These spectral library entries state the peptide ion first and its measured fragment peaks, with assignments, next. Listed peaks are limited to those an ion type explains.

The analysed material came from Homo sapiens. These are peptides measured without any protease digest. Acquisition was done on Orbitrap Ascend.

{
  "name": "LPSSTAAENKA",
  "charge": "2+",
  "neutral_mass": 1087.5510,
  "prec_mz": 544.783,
  "data": [[975.479, 999, "y10+"], [957.461, 93, "y10-H2O+"], [878.420, 363, "y9+"], [791.389, 96, "y8+"], [704.358, 51, "y7+"], [603.309, 36, "y6+"], [532.271, 52, "y5+"], [515.247, 34, "y5-NH3+"], [332.194, 50, "y3+"], [211.145, 54, "b2+"], [201.087, 34, "int. AE"], [185.093, 48, "int. PS"], [183.149, 81, "a2+"], [157.097, 38, "int. PS-CO"]]
}
Conf.: 0.99